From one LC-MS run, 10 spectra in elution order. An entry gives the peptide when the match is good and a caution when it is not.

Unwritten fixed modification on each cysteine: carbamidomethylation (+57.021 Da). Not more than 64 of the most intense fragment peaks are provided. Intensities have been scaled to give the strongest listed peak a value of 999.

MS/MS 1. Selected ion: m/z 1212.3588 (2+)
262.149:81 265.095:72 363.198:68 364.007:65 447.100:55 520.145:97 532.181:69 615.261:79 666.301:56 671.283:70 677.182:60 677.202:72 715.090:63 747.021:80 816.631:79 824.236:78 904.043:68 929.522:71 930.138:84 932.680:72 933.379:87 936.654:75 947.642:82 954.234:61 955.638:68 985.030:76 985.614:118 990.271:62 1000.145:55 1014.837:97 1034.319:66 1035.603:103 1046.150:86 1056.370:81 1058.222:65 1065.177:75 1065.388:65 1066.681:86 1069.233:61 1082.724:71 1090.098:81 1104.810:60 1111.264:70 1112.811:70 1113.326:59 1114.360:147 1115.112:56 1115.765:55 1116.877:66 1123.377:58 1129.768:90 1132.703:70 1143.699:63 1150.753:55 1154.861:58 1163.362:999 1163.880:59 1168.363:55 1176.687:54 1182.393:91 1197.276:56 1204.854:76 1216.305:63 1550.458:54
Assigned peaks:
* 262.149 = y2+
* 363.198 = y3+
* 666.301 = y6+
* 677.202 = b6+
* 990.271 = b9-H3PO4+
* 1163.362 = precursor-H3PO4++
Possible peptides:
1) AEGHS[Phospho]DDES[Phospho]DS[Phospho]EGSDSESTSR (confidence 0.15)
2) AEGHS[Phospho]DDES[Phospho]DSEGS[Phospho]DSESTSR (confidence 0.10)
3) AEGHSDDES[Phospho]DS[Phospho]EGS[Phospho]DSESTSR (confidence 0.10)
4) AEGHS[Phospho]DDESDS[Phospho]EGS[Phospho]DSESTSR (confidence 0.05)

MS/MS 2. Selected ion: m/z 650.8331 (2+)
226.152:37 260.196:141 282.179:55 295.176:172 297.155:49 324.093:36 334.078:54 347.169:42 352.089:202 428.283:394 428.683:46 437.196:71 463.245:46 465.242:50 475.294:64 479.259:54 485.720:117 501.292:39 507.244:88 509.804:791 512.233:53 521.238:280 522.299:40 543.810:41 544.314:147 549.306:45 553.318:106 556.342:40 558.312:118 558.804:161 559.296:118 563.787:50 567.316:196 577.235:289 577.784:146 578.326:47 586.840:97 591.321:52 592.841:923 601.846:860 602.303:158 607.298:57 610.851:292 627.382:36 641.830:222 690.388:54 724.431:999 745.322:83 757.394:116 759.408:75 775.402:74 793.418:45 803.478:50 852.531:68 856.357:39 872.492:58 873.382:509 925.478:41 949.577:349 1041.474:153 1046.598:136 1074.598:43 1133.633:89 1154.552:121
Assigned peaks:
* 260.196 = y2+
* 428.283 = y4+
* 556.342 = y5+
* 627.382 = y6+
* 724.431 = y7+
* 852.531 = y8+
* 949.577 = y9+
* 475.294 = y9++
* 602.303 = y11++
* 352.089 = b3+
* 577.235 = b5+
* 745.322 = b7+
* 873.382 = b8+
* 437.196 = b8++
* 485.720 = b9++
* 1041.474 = b10+
* 521.238 = b10++
* 1154.552 = b11+
* 577.784 = b11++
* 509.804 = y10-H3PO4++
* 553.318 = y11-H3PO4++
* 334.078 = b3-H2O+
* 479.259 = b5-H3PO4+
* 775.402 = b8-H3PO4+
* 856.357 = b8-NH3+
* 428.683 = b8-NH3++
* 512.233 = b10-H2O++
* 324.093 = a3+
* 601.846 = precursor-H3PO4++
* 641.830 = precursor-H2O++
* 226.152 = internal PK
* 282.179 = internal PAL
* 297.155 = internal PAQ
* 465.242 = internal PAQPA
* 522.299 = internal PKPAQ
* 578.326 = internal PAQPAL
Possible peptides:
1) PSS[Phospho]PKPAQPALK (confidence 0.98)
Matched intensity: 67% | Protein: Epidermal growth factor receptor kinase substrate 8-like protein 3 (EPS8L3, Q8TE67)

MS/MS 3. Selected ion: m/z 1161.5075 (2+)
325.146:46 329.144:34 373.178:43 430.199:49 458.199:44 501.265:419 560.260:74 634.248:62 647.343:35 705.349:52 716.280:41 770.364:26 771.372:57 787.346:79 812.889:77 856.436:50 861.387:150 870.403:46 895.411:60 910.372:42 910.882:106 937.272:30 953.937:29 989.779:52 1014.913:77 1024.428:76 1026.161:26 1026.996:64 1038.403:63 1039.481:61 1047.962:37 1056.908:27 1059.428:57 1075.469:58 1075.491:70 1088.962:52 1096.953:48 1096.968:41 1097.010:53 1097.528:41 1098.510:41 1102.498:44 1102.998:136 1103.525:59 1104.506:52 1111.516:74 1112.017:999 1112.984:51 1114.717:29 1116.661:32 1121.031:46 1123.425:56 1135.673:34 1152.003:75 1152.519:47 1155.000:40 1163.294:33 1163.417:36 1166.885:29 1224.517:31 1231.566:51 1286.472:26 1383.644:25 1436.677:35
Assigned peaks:
* 501.265 = y4+
* 770.364 = y7+
* 458.199 = b4+
* 716.280 = b6+
* 1383.644 = b12+
* 910.372 = b16++
* 861.387 = b16-H3PO4++
* 1014.913 = b18-NH3++
* 430.199 = a4+
* 1111.516 = precursor-H3PO4++
* 771.372 = y7+ 13C
* 910.882 = b16++ 13C
* 1112.017 = precursor-H3PO4++ 13C
Possible peptides:
1) GDREEEVERPVSS[Phospho]PGDPEQK at M+2 (confidence 0.80)

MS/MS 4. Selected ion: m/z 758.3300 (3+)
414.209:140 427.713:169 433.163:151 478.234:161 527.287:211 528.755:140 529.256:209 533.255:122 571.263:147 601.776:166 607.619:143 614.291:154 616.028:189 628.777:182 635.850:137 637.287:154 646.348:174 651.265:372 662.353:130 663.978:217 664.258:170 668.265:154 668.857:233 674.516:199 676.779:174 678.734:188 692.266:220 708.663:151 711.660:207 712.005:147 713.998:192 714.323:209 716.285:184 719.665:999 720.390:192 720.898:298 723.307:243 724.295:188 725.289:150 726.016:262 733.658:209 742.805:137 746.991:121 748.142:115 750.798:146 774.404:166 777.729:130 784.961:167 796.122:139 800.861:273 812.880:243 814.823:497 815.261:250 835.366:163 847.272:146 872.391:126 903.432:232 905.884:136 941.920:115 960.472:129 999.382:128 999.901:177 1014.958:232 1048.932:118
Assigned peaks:
* 533.255 = y4+
* 646.348 = y5+
* 774.404 = y6+
* 903.432 = y7+
* 414.209 = b3+
* 527.287 = b4+
* 601.776 = y10-H3PO4++
* 478.234 = b8-H2O++
* 528.755 = b9-H2O++
* 676.779 = b11-H2O++
* 1014.958 = b17-H3PO4++
Possible peptides:
1) RQEIESETTS[Phospho]EEQIQEEK (confidence 0.25)
2) RQEIESET[Phospho]TSEEQIQEEK (confidence 0.20)
3) RQEIESETT[Phospho]SEEQIQEEK (confidence 0.20)
4) RQEIES[Phospho]ETTSEEQIQEEK (confidence 0.15)

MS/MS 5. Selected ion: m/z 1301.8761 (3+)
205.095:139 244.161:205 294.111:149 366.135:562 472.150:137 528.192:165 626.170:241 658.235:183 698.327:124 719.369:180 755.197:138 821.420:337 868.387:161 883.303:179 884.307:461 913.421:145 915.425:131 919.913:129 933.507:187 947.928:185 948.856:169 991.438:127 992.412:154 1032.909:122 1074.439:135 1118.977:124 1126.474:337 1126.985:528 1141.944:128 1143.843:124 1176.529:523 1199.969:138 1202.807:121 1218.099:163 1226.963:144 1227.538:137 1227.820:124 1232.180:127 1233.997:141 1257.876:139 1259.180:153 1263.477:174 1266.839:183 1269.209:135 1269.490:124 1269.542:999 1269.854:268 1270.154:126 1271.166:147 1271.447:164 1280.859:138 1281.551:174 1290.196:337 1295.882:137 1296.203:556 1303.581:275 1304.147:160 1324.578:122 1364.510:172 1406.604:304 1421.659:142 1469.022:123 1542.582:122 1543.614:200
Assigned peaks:
* 244.161 = y2+
* 719.369 = y6+
* 933.507 = y8+
* 868.387 = y15++
* 1126.474 = y20++
* 626.170 = b5+
* 755.197 = b6+
* 883.303 = b7+
* 1141.944 = b20++
* 1263.477 = b22++
* 1542.582 = b27++
* 528.192 = b5-H3PO4+
* 992.412 = b18-H3PO4++
* 1269.209 = precursor-H3PO4+++
* 1295.882 = precursor-H2O+++
* 1296.203 = precursor-NH3+++
* 1126.985 = y20++ 13C
Possible peptides:
1) VES[Phospho]DDEKPLDDETVNEDASNENSENDITM[Oxidation]QSLPK (confidence 0.65)

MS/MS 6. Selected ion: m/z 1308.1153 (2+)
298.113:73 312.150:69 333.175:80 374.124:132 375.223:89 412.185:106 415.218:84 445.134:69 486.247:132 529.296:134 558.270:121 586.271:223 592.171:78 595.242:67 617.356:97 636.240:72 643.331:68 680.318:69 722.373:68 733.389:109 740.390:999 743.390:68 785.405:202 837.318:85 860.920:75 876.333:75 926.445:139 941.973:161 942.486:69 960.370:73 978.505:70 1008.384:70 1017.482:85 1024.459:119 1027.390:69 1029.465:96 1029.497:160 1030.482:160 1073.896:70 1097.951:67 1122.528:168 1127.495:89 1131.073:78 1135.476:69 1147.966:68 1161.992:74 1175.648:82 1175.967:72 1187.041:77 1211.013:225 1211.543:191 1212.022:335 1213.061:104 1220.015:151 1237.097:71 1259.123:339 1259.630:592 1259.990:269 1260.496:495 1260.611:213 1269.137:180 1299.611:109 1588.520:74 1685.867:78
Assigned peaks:
* 529.296 = y5+
* 643.331 = y6+
* 740.390 = y7+
* 926.445 = y9+
* 941.973 = y18++
* 1122.528 = y21++
* 1127.495 = b10+
* 722.373 = y7-H2O+
* 1024.459 = y10-NH3+
* 785.405 = y15-H2O++
* 1029.497 = b10-H3PO4+
* 1259.123 = precursor-H3PO4++
* 1299.611 = precursor-NH3++
* 1259.630 = precursor-H3PO4++ 13C
Possible peptides:
1) WGQPPS[Phospho]PTPVPRPPDADPNTPSPK (confidence 0.80)

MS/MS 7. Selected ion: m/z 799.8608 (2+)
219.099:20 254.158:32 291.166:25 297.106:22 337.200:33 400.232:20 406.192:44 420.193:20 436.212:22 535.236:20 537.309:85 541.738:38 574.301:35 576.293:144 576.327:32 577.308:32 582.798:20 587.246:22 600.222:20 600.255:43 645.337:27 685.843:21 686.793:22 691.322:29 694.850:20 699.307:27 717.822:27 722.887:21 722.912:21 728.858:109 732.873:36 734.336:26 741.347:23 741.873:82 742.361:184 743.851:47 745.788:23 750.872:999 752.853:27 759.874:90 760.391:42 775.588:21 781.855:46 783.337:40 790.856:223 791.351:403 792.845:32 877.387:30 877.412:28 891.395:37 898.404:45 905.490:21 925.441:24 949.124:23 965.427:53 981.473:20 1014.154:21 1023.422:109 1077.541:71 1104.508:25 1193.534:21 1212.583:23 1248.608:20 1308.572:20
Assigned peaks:
* 291.166 = y3+
* 406.192 = y4+
* 576.293 = y6+
* 691.322 = y7+
* 877.412 = y8+
* 1077.541 = y10+
* 254.158 = b2+
* 1023.422 = b8+
* 1193.534 = b10+
* 1308.572 = b11+
* 337.200 = b3-H2O+
* 537.309 = b5-H3PO4+
* 925.441 = b8-H3PO4+
* 750.872 = precursor-H3PO4++
* 790.856 = precursor-H2O++
* 791.351 = precursor-NH3++
Possible peptides:
1) RPTS[Phospho]ISWDGLDSGK (confidence 0.40)
2) RPT[Phospho]SISWDGLDSGK (confidence 0.30)
3) RPTSIS[Phospho]WDGLDSGK (confidence 0.25)
Protein: Phosphatidylethanolamine-binding protein 1 (PEBP1, P30086)

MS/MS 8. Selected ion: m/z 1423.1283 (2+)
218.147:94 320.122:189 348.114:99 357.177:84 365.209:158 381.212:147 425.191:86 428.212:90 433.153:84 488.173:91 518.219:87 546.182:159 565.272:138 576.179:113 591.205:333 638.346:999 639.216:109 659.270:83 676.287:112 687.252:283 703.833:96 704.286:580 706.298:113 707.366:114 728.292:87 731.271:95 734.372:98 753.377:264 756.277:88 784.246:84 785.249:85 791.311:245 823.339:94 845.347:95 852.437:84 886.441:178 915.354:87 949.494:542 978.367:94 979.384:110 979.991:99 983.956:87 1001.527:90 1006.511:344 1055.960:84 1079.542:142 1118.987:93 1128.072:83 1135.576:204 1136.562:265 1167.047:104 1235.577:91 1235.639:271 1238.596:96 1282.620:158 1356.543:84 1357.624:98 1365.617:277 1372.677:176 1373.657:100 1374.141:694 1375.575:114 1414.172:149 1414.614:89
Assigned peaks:
* 218.147 = y2+
* 381.212 = y3+
* 638.346 = y6+
* 753.377 = y7+
* 852.437 = y8+
* 949.494 = y9+
* 1006.511 = y10+
* 1235.639 = y12+
* 1372.677 = y13+
* 1365.617 = y25++
* 734.372 = y14-H2O++
* 348.114 = b3-H3PO4+
* 591.205 = b5-H3PO4+
* 704.286 = b6-H3PO4+
* 784.246 = b6-H2O+
* 785.249 = b6-NH3+
* 791.311 = b7-H3PO4+
* 1375.575 = b13-H3PO4+
* 1374.141 = precursor-H3PO4++
* 1414.614 = precursor-NH3++
* 357.177 = internal ENL
Possible peptides:
1) DS[Phospho]YENLSADGEVLHTQGPVDGSLYAK (confidence 0.85)
2) DSYENLS[Phospho]ADGEVLHTQGPVDGSLYAK (confidence 0.10)
Matched intensity: 53% | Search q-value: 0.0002 | Protein: Tensin-3 (TNS3, Q68CZ2)

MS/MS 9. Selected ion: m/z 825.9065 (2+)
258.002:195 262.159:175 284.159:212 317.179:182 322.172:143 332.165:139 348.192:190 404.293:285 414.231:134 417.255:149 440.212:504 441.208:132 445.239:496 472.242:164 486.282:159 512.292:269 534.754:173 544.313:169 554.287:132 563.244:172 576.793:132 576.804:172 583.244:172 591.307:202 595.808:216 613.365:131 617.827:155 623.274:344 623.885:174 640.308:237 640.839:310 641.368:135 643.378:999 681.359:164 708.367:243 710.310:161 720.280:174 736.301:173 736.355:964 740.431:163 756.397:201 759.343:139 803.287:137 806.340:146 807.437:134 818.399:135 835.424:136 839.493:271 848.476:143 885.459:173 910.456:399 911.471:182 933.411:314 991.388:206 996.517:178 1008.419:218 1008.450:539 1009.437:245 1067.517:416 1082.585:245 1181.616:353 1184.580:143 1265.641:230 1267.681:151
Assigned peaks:
* 643.378 = b6+
* 740.431 = b7+
* 839.493 = b8+
* 1082.585 = b10+
* 414.231 = y5-H3PO4+
* 910.456 = y10-H3PO4+
* 1265.641 = b13-H3PO4+
* 284.159 = internal VPS
* 348.192 = internal SFL
* 440.212 = internal PVDQ
* 641.368 = internal PSFLPV
Possible peptides:
1) VVPSFLPVDQGGS[Phospho]LVG (confidence 0.90)
Matched intensity: 23% | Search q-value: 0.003 | Protein: Desmoglein-2 (DSG2, Q14126)

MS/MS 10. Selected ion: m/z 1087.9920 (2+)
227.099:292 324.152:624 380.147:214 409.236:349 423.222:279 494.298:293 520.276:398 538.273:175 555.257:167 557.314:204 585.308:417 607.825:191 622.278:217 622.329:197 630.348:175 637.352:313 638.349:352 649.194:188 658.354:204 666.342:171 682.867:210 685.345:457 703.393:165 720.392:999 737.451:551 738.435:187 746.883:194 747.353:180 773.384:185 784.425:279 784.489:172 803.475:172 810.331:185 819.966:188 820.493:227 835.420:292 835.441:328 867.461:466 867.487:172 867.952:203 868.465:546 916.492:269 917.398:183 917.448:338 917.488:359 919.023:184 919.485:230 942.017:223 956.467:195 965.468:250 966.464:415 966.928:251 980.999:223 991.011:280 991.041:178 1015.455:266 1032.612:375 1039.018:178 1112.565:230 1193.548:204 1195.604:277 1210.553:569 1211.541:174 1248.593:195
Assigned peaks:
* 835.441 = y7+
* 1210.553 = y10+
* 917.398 = y15++
* 685.345 = b6+
* 784.425 = b7+
* 737.451 = y7-H3PO4+
* 1112.565 = y10-H3PO4+
* 1193.548 = y10-NH3+
* 747.353 = y13-H3PO4++
* 965.468 = y17-H3PO4++
* 867.461 = b8-H3PO4+
* 1039.018 = precursor-H3PO4++
* 637.352 = internal PPEITV
Possible peptides:
1) FPPEITVT[Phospho]PPT[Phospho]PTLLS[Phospho]PK (confidence 0.55)

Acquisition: Taxonomy: Homo sapiens. Proteogenomic study of adenocarcinoma of the esophagogastric junction (AEG), profiling the proteome and phosphoproteome of tumor tissues and paired normal adjacent tissues from 103 untreated patients. Tumor versus normal differences and proteomic subtypes of tumors were examined. The digestion used trypsin. The experiment used autoflex as its mass spectrometer.